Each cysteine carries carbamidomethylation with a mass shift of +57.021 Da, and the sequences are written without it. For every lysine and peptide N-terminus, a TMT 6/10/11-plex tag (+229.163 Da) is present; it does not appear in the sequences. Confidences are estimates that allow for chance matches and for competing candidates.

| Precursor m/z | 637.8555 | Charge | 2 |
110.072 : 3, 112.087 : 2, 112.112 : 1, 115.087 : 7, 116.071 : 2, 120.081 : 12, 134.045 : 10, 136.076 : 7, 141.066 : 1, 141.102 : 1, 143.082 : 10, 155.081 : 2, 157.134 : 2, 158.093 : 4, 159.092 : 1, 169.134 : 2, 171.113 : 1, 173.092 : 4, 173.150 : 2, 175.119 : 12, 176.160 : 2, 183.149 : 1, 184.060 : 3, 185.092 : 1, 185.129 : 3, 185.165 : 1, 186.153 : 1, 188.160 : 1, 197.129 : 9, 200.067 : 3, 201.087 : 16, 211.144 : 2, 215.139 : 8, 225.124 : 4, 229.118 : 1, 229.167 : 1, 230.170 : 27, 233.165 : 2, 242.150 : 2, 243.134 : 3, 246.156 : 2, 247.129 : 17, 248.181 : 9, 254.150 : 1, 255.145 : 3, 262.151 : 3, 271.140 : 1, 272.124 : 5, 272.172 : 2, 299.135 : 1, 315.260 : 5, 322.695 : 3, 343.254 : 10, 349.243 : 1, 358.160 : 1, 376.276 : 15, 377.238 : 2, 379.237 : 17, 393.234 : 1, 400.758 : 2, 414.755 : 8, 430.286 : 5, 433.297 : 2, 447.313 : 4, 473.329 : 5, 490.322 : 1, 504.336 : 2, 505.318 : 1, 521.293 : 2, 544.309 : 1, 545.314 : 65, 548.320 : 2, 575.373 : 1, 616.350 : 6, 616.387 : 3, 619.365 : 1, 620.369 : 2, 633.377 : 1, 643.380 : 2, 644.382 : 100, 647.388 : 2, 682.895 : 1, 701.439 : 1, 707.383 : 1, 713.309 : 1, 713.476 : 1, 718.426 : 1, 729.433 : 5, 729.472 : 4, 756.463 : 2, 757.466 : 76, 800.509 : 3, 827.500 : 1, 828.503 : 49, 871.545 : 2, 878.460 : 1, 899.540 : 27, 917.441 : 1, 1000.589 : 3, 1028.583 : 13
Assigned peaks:
644.382: b4
757.466: b5
545.314: b3
828.503: b6
230.170: whole tag
899.540: b7
247.129: y2
201.087: internal AE
1028.583: b8
343.254: b1
143.082: internal AA
134.045: y1
215.139: internal EL-CO
115.087: internal AA-CO
272.124: internal AAE
430.286: b2
315.260: a1
729.472: a5
225.124: internal EL-H2O
173.092: internal AE-CO
1000.589: a8
800.509: a6
185.129: internal LA
616.387: a4
243.134: internal EL
157.134: internal LA-CO
871.545: a7
229.118: y2-H2O
358.160: y3-H2O
Likeliest peptide: LSDVLAAELD (near certain, 99%)
PTMs: only the fixed ones
Calculated mass: 1273.6968 Da
Mass error: -0.3 ppm
Share of listed intensity explained: 70%
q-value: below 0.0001
From protein: PUCC protein (Synpcc7942_1762, Q31MC7)
Precursor neutral mass: 1273.696 Da

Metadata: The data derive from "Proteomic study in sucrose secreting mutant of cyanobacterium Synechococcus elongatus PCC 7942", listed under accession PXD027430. Sample organism: Synechococcus elongatus PCC 7942 = FACHB-805. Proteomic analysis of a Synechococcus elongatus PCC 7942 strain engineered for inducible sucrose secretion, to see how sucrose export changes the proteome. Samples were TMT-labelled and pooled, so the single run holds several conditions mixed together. Proteolysis: trypsin. MS used: Q Exactive HF.